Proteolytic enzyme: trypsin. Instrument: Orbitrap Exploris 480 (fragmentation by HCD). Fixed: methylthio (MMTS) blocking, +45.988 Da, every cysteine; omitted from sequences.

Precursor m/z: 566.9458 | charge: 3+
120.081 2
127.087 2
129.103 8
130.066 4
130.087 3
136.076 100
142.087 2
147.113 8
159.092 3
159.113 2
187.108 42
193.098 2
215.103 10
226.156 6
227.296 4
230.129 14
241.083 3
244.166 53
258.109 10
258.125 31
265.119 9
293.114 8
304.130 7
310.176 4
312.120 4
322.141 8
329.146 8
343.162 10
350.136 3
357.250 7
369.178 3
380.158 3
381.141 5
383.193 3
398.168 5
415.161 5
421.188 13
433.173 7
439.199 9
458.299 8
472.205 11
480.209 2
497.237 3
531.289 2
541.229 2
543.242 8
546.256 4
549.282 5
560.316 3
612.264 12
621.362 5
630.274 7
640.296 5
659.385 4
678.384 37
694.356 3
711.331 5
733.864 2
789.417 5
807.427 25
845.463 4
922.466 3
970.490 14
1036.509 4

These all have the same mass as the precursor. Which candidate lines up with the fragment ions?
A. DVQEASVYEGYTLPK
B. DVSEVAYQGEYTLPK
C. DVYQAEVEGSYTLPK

Which one? A, DVQEASVYEGYTLPK. The b and y ion matches total 13 for A, 7 for B and 6 for C.

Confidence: 0.99
Ions assigned:
mz,ion
147.113,y1 +K
244.166,y2 +P
357.250,y3 +L
458.299,y4 +T
621.362,y5 +Y
678.384,y6 +G
807.427,y7 +E
970.490,y8 +Y
215.103,b2 +DV
343.162,b3 +Q
472.205,b4 +E
543.242,b5 +A
630.274,b6 +S
129.103,y1-H2O
130.087,y1-NH3
226.156,y2-H2O
789.417,y7-H2O
733.864,y13-H2O++
612.264,b6-H2O
711.331,b7-H2O
187.108,a2
258.109,QE internal
265.119,YT internal
293.114,YE internal
304.130,GYT-H2O internal
322.141,GYT internal
329.146,QEA internal
350.136,YEG internal
136.076,immonium Y